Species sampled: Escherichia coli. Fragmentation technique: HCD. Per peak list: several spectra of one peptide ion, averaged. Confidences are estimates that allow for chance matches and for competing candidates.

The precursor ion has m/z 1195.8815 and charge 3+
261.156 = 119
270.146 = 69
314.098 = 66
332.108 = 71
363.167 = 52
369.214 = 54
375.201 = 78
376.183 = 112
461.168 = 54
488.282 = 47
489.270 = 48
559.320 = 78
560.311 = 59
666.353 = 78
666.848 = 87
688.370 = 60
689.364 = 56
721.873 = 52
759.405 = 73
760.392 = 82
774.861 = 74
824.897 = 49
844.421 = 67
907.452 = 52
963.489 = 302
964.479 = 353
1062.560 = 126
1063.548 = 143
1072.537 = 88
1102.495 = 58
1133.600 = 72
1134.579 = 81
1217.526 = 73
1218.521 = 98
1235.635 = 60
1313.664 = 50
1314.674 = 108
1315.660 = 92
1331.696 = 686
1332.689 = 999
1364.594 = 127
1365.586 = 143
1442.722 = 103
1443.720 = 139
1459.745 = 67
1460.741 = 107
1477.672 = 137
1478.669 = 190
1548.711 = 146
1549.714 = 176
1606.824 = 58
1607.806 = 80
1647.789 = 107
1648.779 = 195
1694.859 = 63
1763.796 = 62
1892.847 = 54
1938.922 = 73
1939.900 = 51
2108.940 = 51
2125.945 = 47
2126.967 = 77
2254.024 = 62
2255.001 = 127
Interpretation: (+226.08)-VNSWTC(+57.02)EDFLAVDESFQPTAVGFAEALNNK - very strong
PTMs: biotinylation on the N-terminus and carbamidomethylation on C6; Calculated monoisotopic mass: 3584.6228 Da; Share of listed intensity explained: 63%; Cleavages seen: 12 of 29; Protein: Acid stress chaperone HdeA (hdeA, P0AES9); Order not shown by the fragments: V1-S15, P18-T19, G22-F23, N29-K30
What each peak is:
- y13+ 13C, 1332.689
- y13+, 1331.696
- y9+ 13C, 964.479
- y9+, 963.489
- y10+ 13C, 1063.548
- y14-NH3+ 13C, 1443.720
- b17+, 2255.001
- y10+, 1062.560
- y2+, 261.156
- int DFL, 376.183
- y13-NH3+, 1314.674
- y14+ 13C, 1460.741
- y14-NH3+, 1442.722
- y13-NH3+ 13C, 1315.660
- y13++ 13C, 666.848
- y15+ 13C, 1607.806
- y3+, 375.201
- y5+, 559.320
- y13++, 666.353
- y7+, 759.405
- y11+, 1133.600
- int DES, 332.108
- int PTA, 270.146
- y14+, 1459.745
- int DES-H2O, 314.098
- y6+, 688.370
- y15+, 1606.824
- int PTAV, 369.214
- int SFQ, 363.167
- y14-NH3++, 721.873
- y13-H2O+, 1313.664
- y4+, 488.282